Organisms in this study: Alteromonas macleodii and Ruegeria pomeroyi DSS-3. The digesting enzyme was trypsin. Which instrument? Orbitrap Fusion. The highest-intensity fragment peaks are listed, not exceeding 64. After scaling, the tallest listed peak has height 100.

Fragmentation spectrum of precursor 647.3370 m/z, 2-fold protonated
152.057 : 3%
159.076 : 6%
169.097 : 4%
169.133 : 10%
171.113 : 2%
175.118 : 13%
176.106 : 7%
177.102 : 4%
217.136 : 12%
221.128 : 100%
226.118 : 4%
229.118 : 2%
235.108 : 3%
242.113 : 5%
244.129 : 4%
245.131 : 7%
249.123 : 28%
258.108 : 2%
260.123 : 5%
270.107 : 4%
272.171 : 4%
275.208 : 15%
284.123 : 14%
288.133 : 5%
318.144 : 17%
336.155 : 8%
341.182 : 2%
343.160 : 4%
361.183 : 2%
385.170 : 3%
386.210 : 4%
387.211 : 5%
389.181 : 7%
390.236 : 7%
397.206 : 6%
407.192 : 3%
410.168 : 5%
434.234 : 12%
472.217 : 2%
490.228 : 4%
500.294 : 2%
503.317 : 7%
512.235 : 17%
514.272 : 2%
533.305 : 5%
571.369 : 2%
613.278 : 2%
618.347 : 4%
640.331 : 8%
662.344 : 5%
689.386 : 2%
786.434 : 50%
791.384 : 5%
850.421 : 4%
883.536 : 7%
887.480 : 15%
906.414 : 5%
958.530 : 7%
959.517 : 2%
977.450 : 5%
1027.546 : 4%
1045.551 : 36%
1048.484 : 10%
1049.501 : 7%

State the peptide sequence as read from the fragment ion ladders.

Neutral mass 1292.659 Da (precursor m/z 647.3370, 2+).

Stepping through the y ions from the C-terminus, beginning from water plus a proton (19.018):
y2 275.208: +256.190 = tentatively K + K
y3 390.236: +115.028 = D
y4 503.317: +113.081 = L/I
y5 618.347: +115.030 = D
y6 689.386: +71.039 = A
y7 786.434: +97.048 = P
y8 887.480: +101.046 = T
y9 958.530: +71.050 = A
y10 1045.551: +87.021 = S
MH+ - last y ion: 248.12 = maybe F + T; order not shown

b fragments, read from the N-terminus, starting with one proton (1.007):
b2 249.123: +248.116 = maybe F + T; order not shown
b3 336.155: +87.032 = S
b4 407.192: +71.037 = A

That gives [248.116]SATPADLD[256.190]; these steps do not settle the rest. L stands for leucine or isoleucine, which have the same mass.

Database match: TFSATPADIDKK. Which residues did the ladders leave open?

248.116 Da is TF, whose residues add up to 248.116.
256.190 Da is KK, whose residues add up to 256.190.
Whole peptide: calculated 1292.661 Da, measured 1292.659.

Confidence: very strong, 99%
Assigned peaks:
m/z 159.076: int SA
m/z 169.097: int PA
m/z 221.128: a2
m/z 229.118: int DI
m/z 235.108: int FS
m/z 242.113: int SAT-H2O
m/z 244.129: int DK
m/z 249.123: b2
m/z 260.123: int SAT
m/z 275.208: y2
m/z 284.123: int PAD
m/z 318.144: b3-H2O
m/z 336.155: b3
m/z 341.182: int ATPA
m/z 385.170: int TPAD
m/z 389.181: b4-H2O
m/z 390.236: y3
m/z 397.206: int PADI
m/z 407.192: b4
m/z 490.228: b5-H2O
m/z 503.317: y4
m/z 512.235: int PADID
m/z 514.272: y10-H2O++
m/z 618.347: y5
m/z 640.331: int PADIDK
m/z 689.386: y6
m/z 786.434: y7
m/z 887.480: y8
m/z 958.530: y9
m/z 1027.546: y10-H2O
m/z 1045.551: y10